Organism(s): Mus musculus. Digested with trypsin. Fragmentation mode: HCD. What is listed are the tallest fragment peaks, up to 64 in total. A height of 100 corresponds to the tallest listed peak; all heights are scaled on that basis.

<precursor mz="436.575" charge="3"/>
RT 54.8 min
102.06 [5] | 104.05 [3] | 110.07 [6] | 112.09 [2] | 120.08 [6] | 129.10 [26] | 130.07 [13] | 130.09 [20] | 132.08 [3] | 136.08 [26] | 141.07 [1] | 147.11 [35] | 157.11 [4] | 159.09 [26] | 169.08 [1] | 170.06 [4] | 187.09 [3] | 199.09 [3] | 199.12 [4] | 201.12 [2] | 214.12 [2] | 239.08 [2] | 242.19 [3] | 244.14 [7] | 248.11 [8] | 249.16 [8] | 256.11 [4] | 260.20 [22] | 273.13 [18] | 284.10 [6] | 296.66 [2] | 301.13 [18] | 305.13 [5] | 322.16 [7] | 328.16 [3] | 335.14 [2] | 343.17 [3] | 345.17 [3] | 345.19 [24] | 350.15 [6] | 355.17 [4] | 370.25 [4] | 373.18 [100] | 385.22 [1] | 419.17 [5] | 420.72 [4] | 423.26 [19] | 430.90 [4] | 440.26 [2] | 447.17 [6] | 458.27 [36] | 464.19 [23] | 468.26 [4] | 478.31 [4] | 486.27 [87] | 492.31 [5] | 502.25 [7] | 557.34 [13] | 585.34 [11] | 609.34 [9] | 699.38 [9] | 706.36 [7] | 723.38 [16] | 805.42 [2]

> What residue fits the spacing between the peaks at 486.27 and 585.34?
Gap of 99.07 observed, consistent with residue mass 99.07 for valine (V).

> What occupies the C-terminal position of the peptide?
K (lysine).

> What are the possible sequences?
RSELVNWYLK (very strong, 99%)

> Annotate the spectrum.
imm. E 102.06, imm. R-NH3 112.09, y1-H2O 129.10, y1-NH3 130.09, imm. Y 136.08, y1 147.11, imm. W 159.09, internal VN 214.12, y2-H2O 242.19, b2 244.14, y2 260.20, internal NW-CO 273.13, y4-NH3++ 296.66, internal NW 301.13, internal WY-CO 322.16, a3 345.19, internal WY 350.15, b3-H2O 355.17, b3 373.18, y3 423.26, p-NH3+++ 430.90, a4 458.27, internal NWY 464.19, b4-H2O 468.26, b4 486.27, a5 557.34, b5 585.34, y4 609.34, b6 699.38, y5-NH3 706.36, y5 723.38, y6-NH3 805.42

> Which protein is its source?
DNA replication licensing factor MCM6 (Mcm6, P97311), residues 745 to 754.

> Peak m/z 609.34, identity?
Peak m/z 609.34 -> y4: the last 4 residues (WYLK), charge 1+.

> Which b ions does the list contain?
b2, b3, b4, b5 and b6.